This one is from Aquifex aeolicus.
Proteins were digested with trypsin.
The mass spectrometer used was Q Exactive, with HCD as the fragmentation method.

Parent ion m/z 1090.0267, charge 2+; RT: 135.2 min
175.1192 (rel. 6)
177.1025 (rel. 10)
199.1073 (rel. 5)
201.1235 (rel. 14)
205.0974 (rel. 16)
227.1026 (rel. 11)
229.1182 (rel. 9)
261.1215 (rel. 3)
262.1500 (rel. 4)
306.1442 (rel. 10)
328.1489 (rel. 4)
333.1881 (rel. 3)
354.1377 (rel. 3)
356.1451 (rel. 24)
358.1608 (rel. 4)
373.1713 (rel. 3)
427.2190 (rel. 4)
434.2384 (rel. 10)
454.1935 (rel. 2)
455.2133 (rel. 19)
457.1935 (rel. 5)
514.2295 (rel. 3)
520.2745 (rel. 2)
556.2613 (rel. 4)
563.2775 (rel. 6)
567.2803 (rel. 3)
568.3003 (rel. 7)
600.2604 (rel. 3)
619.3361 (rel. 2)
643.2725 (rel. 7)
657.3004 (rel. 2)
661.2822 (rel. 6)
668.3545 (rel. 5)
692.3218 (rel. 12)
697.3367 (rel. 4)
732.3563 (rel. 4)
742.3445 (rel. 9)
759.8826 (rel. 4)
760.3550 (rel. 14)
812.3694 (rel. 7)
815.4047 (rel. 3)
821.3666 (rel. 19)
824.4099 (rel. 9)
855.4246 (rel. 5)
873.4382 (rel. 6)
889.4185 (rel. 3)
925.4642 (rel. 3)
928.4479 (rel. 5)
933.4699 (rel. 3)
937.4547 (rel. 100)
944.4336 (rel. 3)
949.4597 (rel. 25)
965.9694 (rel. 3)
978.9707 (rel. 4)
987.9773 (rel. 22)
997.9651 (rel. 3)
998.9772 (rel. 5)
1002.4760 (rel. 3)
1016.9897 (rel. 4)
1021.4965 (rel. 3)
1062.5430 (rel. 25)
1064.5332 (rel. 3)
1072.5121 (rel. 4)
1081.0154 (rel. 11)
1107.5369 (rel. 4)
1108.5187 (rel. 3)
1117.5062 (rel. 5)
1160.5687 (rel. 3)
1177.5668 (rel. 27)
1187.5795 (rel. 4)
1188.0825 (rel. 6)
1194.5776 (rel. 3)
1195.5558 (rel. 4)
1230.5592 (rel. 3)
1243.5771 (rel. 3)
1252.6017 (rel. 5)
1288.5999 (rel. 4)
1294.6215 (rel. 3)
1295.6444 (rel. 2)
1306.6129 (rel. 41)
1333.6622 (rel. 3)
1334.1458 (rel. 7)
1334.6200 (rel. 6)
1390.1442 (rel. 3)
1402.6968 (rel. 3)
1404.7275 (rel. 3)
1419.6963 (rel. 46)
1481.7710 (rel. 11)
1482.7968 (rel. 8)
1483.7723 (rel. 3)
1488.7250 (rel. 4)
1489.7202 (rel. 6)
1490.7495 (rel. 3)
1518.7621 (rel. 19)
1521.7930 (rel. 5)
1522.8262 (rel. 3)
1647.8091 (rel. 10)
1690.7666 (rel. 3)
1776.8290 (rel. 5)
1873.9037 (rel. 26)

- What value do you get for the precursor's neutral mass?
  Neutral mass: 2178.039 Da; formula: (m/z − 1.00728) × 2.

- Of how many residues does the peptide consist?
  Its length is 19 residues.

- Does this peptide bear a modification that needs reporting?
  No, there is none to report.

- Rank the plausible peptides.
    GFTPEEVIEDIKEEETASR, 99%

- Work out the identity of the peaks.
  y1	175.1192
a2	177.1025
TP internal	199.1073
b2	205.0974
PE internal	227.1026
y2	262.1500
b3	306.1442
TPE internal	328.1489
y3	333.1881
PEE internal	356.1451
y4	434.2384
PEEV internal	455.2133
TPEE internal	457.1935
b5-H2O	514.2295
y5	563.2775
PEEVI internal	568.3003
b6-H2O	643.2725
b6	661.2822
y6	692.3218
PEEVIE internal	697.3367
a7	732.3563
b7-H2O	742.3445
y13++	759.8826
b7	760.3550
y14-H2O++	815.4047
y7	821.3666
y14++	824.4099
b8-H2O	855.4246
b8	873.4382
y16-H2O++	928.4479
y16++	937.4547
y8	949.4597
y17-H2O++	978.9707
y17++	987.9773
b9	1002.4760
y9	1062.5430
prec-H2O++	1081.0154
b10	1117.5062
y10	1177.5668
y11-H2O	1288.5999
y11	1306.6129
y12	1419.6963
y13	1518.7621
y14	1647.8091
y16	1873.9037
Further peaks fit a co-eluting peptide: DIENQYETQITQIEHEVSSSGQEVQSSAK, charge 3, m/z 1088.84; its peaks: b2 229.1182, b3 358.1608, y5 520.2745, b5 600.2604, y9 933.4699